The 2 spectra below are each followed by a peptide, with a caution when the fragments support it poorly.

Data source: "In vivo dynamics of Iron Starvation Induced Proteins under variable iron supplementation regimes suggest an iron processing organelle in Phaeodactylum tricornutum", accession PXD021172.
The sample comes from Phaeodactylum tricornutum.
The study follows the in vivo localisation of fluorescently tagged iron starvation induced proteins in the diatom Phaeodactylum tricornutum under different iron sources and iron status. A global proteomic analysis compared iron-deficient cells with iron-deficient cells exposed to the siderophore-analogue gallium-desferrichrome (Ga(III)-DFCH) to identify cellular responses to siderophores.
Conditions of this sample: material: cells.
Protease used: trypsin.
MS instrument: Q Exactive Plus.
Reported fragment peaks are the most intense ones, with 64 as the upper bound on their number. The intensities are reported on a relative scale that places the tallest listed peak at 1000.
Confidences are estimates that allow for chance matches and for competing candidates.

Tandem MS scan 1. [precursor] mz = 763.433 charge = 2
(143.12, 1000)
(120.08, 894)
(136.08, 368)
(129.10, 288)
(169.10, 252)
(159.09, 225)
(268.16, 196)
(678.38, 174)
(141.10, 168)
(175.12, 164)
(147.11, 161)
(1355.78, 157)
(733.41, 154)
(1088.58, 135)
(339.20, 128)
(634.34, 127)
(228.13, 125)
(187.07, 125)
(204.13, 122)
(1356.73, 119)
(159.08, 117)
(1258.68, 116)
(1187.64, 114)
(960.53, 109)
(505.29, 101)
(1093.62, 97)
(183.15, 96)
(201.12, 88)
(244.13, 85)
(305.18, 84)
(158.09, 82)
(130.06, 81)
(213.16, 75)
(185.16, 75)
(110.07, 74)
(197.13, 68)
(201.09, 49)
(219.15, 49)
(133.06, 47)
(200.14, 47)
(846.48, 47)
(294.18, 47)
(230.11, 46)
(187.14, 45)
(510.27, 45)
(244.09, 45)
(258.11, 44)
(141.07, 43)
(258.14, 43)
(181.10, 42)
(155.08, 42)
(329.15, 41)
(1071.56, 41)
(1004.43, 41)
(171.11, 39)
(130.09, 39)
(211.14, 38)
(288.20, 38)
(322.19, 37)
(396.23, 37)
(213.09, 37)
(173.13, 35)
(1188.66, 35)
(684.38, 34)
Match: [Carbamidomethyl]-IPAVQNLVESLTGK - 0.85
Elemental formula: C67H116N18O22; Theoretical neutral mass: 1524.8512 Da; Cleavages seen: 12 of 13; Observed mass: 1524.851 Da; Order taken from the database: S10-L11
Assignments: 129.10 -> y1-H2O, 130.09 -> y1-NH3, 143.12 -> a1, 147.11 -> y1, 171.11 -> b1, 204.13 -> y2, 268.16 -> b2, 305.18 -> y3, 339.20 -> b3, 505.29 -> y5, 510.27 -> internal PAVQN, 634.34 -> y6, 678.38 -> y13++, 733.41 -> y7, 846.48 -> y8, 960.53 -> y9, 1071.56 -> y10-NH3, 1088.58 -> y10, 1187.64 -> y11, 1258.68 -> y12

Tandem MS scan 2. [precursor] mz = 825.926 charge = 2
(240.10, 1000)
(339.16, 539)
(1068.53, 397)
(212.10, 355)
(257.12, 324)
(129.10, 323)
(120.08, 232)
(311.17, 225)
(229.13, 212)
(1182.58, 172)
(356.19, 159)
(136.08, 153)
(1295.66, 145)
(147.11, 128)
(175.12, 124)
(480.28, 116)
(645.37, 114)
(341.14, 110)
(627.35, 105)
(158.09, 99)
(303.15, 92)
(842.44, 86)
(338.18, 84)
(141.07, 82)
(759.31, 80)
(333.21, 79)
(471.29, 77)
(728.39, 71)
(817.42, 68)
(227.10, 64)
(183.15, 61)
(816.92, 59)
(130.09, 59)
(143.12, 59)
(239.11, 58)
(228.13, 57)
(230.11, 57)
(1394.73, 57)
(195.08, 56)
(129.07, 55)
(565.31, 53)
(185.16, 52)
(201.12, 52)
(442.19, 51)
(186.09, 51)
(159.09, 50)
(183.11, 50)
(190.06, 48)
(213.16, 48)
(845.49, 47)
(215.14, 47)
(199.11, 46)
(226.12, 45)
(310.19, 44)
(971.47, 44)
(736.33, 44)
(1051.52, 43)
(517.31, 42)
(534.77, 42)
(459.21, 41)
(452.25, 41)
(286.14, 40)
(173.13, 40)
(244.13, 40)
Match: no peptide assigned
Observed mass: 1649.837 Da